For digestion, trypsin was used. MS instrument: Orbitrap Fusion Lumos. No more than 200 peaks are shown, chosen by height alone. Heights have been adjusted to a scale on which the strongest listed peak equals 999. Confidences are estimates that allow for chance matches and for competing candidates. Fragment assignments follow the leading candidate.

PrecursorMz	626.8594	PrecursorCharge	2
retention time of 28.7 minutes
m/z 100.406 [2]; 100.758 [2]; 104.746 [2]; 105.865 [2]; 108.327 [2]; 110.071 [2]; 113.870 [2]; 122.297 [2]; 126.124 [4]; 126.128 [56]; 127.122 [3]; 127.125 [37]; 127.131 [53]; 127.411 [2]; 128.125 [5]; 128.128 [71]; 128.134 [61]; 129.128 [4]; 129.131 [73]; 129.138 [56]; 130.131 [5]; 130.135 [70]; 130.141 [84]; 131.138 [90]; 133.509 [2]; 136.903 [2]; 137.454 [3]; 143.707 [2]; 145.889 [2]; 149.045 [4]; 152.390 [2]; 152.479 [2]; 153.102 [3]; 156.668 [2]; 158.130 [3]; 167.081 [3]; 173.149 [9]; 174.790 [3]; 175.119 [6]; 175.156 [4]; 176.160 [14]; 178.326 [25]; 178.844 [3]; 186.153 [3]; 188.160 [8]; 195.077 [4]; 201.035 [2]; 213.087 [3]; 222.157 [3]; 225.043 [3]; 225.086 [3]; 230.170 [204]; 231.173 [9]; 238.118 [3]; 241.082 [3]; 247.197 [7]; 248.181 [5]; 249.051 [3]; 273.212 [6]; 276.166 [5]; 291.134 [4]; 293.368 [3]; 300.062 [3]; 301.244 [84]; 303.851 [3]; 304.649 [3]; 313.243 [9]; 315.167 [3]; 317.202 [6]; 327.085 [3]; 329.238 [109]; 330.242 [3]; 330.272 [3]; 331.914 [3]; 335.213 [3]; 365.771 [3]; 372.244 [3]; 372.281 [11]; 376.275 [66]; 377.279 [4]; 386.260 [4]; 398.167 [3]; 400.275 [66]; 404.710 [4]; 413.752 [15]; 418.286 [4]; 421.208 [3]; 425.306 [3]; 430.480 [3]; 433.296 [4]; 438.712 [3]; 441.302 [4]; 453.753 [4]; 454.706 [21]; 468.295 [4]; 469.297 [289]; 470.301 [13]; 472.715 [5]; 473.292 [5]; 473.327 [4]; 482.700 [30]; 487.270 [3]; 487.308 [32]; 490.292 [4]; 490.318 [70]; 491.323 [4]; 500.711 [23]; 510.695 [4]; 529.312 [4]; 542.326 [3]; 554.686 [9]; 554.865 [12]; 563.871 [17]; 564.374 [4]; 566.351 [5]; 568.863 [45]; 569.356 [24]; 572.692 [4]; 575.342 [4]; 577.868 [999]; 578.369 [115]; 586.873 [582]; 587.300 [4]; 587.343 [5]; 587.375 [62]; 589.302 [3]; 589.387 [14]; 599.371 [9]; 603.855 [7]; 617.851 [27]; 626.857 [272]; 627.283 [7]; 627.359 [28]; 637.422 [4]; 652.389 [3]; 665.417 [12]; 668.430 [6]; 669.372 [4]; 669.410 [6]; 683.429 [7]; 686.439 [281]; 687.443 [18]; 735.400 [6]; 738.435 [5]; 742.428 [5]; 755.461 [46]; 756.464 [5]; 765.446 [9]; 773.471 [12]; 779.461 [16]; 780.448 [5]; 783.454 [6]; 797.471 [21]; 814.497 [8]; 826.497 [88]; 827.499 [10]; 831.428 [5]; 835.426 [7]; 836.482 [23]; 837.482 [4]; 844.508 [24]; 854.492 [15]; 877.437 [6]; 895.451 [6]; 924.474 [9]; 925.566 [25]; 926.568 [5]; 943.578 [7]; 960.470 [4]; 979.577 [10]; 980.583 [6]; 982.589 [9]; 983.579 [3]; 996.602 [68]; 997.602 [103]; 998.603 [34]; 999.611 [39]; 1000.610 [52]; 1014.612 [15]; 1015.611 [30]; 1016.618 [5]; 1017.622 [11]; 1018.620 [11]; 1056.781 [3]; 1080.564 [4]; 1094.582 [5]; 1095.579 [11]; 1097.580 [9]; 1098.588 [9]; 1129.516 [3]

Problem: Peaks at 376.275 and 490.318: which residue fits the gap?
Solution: Difference 114.043, in line with asparagine (N) (residue mass 114.043).

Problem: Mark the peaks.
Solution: 376.275: y(1) +K[+229.1629]; 490.318: y(2) +N; 589.387: y(3) +V; 686.439: y(4) +P; 924.474: y(6) +AS[+79.9663]; 329.238: b(1) +[+229.1629]-V; 400.275: b(2) +A; 877.437: b(6); 473.292: y(2)-17; 668.430: y(4)-18; 669.410: y(4)-17; 335.213: y(4)-17^2; 755.461: y(5)-98; 835.426: y(5)-18; 826.497: y(6)-98; 413.752: y(6)-98^2; 469.297: b(3)-98; 566.351: b(4)-98; 665.417: b(5)-98; 779.461: b(6)-98; 301.244: a(1); 372.281: a(2); 577.868: p-98^2; 617.851: p-18^2; 626.857: p^2; 230.170: intact tag; 126.124: reporter ion; 126.128: reporter ion; 127.122: reporter ion; 127.125: reporter ion; 127.131: reporter ion; 128.125: reporter ion; 128.128: reporter ion; 128.134: reporter ion; 129.128: reporter ion; 129.131: reporter ion; 129.138: reporter ion; 130.131: reporter ion; 130.135: reporter ion; 130.141: reporter ion; 131.138: reporter ion; 231.173: intact tag+i; 330.242: b(1)+i; 377.279: y(1)+i; 470.301: b(3)-98+i; 491.323: y(2)+i; 578.369: p-98^2+i; 627.359: p^2+i; 687.443: y(4)+i; 756.464: y(5)-98+i; 827.499: y(6)-98+i

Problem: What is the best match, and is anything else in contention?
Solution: [+229.1629]-VAS[+79.9663]PVNK[+229.1629]
Probability: 99%
Close rivals: -

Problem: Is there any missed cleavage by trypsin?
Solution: There are none.

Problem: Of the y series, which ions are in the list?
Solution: y1, y2, y3, y4 and y6.

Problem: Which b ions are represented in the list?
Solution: b1, b2 and b6.